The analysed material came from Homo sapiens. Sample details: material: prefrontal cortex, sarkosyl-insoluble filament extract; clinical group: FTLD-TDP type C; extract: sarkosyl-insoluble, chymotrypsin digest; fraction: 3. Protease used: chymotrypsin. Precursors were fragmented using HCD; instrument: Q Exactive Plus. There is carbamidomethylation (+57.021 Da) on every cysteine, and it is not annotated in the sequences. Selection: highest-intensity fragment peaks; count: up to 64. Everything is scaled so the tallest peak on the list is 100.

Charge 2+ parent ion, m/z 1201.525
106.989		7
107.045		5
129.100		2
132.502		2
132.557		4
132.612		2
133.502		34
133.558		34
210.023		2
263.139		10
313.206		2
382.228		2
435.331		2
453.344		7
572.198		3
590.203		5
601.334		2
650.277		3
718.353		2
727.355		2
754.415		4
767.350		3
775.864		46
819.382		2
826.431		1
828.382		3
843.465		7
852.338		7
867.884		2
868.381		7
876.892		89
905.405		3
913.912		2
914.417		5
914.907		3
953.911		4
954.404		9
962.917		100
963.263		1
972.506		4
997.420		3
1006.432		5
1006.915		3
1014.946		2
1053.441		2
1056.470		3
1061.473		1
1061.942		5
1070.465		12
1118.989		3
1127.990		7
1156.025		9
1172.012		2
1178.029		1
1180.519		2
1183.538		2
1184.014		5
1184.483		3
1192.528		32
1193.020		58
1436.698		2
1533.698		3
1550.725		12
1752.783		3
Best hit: RRCKLEEMGFQDSDGDSQPF
Probability: 99%
Modifications: only the fixed ones
Molecular formula: C99H152N30O36S2
Calculated mass: 2401.0427 Da
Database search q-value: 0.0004
Source protein: Septin-8 (SEPTIN8, Q92599)
Protein positions: 301-320
Organism: Homo sapiens
Stretches of unproven order: C3-K4, L5-E6, M8-Q11
Peak assignments:
263.139  y2
313.206  b2
601.334  b4
650.277  y6
718.353  b11(2+)
767.350  b12-NH3(2+)
775.864  b12(2+)
819.382  b13(2+)
826.431  b6-NH3
843.465  b6
852.338  y8
867.884  b14-H2O(2+)
868.381  b14-NH3(2+)
876.892  b14(2+)
905.405  b15(2+)
953.911  b16-H2O(2+)
954.404  b16-NH3(2+)
962.917  b16(2+)
972.506  b7
997.420  b17-H2O(2+)
1006.432  b17(2+)
1061.942  b18-NH3(2+)
1070.465  b18(2+)
1118.989  b19(2+)
1192.528  p-H2O(2+)
1193.020  p-NH3(2+)
1533.698  b12-NH3
1550.725  b12
1752.783  b14